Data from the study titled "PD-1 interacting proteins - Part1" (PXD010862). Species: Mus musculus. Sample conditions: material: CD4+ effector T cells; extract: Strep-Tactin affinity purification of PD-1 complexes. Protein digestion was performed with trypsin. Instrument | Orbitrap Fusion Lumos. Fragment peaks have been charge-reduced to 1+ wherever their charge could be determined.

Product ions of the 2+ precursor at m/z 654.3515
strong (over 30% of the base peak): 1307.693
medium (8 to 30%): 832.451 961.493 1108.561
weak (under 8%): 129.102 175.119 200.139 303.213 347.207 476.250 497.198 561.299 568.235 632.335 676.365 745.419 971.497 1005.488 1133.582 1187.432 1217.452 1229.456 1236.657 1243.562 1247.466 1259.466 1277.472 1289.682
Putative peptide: AKFESLAEEKR, probability 99%
Precursor error: +0.3 ppm
Cleavages seen: 9 of 10
Protein: Hematopoietic lineage cell-specific protein (Hcls1, P49710)
Neutral mass: 1306.688 Da
Fragment annotation: 175.119: y1, 303.213: y2, 561.299: y4, 632.335: y5, 745.419: y6, 832.451: y7, 961.493: y8, 1108.561: y9, 1236.657: y10, 200.139: b2, 347.207: b3, 476.250: b4, 676.365: b6, 1005.488: b9, 1133.582: b10, 1307.693: prec